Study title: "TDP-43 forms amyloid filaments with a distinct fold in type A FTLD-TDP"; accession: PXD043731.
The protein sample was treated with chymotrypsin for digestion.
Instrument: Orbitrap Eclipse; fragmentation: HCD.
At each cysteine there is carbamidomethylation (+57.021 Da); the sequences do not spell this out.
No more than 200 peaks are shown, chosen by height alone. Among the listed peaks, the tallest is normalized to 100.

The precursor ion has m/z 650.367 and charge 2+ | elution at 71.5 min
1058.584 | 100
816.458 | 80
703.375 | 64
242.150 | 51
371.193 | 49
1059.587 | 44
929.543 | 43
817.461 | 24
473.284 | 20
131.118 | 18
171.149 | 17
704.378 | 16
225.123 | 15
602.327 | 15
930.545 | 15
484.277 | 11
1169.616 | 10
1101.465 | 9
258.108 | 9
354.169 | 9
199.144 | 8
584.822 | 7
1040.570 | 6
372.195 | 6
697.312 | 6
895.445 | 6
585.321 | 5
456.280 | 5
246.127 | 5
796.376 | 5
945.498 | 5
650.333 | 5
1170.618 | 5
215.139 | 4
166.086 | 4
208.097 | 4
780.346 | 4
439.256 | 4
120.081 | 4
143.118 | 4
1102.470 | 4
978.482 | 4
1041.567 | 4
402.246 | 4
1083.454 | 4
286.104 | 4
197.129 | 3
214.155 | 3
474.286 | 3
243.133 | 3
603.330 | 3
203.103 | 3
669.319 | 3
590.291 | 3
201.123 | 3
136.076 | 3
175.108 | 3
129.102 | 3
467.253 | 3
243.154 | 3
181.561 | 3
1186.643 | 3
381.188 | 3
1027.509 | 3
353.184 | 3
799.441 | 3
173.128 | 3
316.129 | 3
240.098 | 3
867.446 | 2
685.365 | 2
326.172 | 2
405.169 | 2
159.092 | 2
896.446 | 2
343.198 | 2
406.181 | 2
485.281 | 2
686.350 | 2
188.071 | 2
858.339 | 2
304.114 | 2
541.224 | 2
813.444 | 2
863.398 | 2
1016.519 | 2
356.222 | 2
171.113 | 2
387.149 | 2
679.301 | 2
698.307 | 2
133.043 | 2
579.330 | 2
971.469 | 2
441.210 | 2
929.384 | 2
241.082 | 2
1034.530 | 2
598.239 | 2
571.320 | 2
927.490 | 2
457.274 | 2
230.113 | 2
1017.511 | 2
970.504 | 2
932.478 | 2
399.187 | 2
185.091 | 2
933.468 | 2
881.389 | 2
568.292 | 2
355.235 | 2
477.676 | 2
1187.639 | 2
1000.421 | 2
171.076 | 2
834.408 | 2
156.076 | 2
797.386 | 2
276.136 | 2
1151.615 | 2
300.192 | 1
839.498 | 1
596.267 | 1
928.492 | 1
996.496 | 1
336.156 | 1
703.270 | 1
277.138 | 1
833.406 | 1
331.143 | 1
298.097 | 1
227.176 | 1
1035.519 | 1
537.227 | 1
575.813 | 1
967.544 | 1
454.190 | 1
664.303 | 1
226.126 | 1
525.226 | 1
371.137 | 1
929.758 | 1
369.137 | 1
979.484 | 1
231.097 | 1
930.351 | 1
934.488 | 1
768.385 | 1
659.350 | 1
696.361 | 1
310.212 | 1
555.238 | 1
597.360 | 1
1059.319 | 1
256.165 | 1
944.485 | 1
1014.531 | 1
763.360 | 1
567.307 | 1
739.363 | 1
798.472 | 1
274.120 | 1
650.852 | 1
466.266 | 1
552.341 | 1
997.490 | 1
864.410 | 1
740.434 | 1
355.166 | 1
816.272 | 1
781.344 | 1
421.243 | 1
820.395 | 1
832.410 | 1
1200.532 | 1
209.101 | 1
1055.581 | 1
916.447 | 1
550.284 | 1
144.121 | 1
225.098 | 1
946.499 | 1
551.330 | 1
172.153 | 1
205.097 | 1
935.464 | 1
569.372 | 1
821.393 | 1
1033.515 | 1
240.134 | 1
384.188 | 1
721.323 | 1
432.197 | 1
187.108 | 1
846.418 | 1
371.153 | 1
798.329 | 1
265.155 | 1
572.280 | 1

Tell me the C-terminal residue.
It is leucine or isoleucine (L/I).

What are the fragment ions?
197.129 IT-H2O internal
203.103 TE-CO internal
214.155 a(2)
215.139 IT internal
225.123 b(2)-NH3
226.126 b(2)-NH3 13C
227.176 II internal
230.113 QE-CO internal
231.097 TE internal
240.098 QE-H2O internal
242.150 b(2)
243.133 EI internal
243.154 b(2) 13C
258.108 QE internal
343.198 a(3)
353.184 b(3)-H2O
354.169 b(3)-NH3
371.193 b(3)
372.195 b(3) 13C
402.246 y(3)
456.280 a(4)
466.266 b(4)-H2O
467.253 b(4)-NH3
473.284 y(4)
474.286 y(4) 13C
484.277 b(4)
485.281 b(4) 13C
575.813 b(10)-H2O++
584.822 b(10)++
585.321 b(10)++ 13C
597.360 b(5)
602.327 y(5)
603.330 y(5) 13C
685.365 y(6)-H2O
686.350 y(6)-NH3
703.375 y(6)
704.378 y(6) 13C
816.458 y(7)
817.461 y(7) 13C
929.543 y(8)
930.545 y(8) 13C
1040.570 y(9)-H2O
1041.567 y(9)-H2O 13C
1058.584 y(9)
1059.587 y(9) 13C
1151.615 b(10)-NH3
1169.616 y(10)-NH3
1170.618 y(10)-NH3 13C
1186.643 y(10)
1187.639 y(10) 13C

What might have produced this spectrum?
LQEIITEARNL
Probability correct: 0.99

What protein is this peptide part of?
cGMP-dependent 3',5'-cyclic phosphodiesterase (PDE2A, O00408), residues 414 to 424.

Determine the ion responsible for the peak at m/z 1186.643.
The peak at m/z 1186.643 is y(10): the last 10 residues (QEIITEARNL), charge 1+.

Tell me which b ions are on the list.
b2, b3, b4, b5 and b10.